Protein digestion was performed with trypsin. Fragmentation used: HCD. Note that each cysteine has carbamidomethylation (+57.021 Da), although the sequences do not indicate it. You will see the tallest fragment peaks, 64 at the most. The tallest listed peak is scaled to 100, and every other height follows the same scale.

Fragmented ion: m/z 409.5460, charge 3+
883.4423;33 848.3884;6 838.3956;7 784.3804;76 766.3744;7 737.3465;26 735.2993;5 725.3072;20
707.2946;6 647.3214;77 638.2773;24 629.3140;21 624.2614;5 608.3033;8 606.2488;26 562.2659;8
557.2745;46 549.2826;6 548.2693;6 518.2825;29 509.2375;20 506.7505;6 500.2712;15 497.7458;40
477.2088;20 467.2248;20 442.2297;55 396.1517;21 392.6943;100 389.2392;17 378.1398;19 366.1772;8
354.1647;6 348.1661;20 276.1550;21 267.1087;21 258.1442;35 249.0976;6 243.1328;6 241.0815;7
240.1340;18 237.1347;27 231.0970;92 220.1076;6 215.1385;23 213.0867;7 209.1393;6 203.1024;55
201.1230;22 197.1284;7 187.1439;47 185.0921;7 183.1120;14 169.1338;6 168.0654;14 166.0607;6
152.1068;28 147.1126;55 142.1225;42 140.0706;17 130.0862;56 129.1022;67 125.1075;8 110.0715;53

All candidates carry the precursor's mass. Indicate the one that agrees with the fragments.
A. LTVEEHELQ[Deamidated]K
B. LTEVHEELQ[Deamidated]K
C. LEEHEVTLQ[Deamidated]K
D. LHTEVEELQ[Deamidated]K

LTEVHEELQ[Deamidated]K (B). b and y ions matched: 10 for A, 13 for B, 9 for C and 7 for D.

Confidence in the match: confident
Annotated peaks: 392.6943 y6++ | 231.0970 internal-TE | 647.3214 y5 | 784.3804 y6 | 129.1022 y1-H2O | 130.0862 y1-NH3 | 147.1126 y1 | 203.1024 internal-TE-CO | 442.2297 y7++ | 110.0715 imm H | 187.1439 a2 | 557.2745 y9++ | 497.7458 y8-H2O++ | 258.1442 y2-H2O | 883.4423 y7 | 518.2825 y4 | 237.1347 internal-VH | 215.1385 b2 | 629.3140 y5-H2O | 267.1087 internal-HE | 396.1517 internal-HEE | 276.1550 y2 | 509.2375 internal-HEEL | 348.1661 internal-EVH-H2O | 467.2248 internal-TEVH | 378.1398 internal-HEE-H2O | 389.2392 y3 | 500.2712 y4-H2O | 366.1772 internal-EVH | 838.3956 b7 | 213.0867 internal-TE-H2O | 766.3744 y6-H2O | 197.1284 b2-H2O | 209.1393 internal-VH-CO | 243.1328 internal-EL | 548.2693 y9-H2O++ | 249.0976 internal-HE-H2O | 506.7505 y8++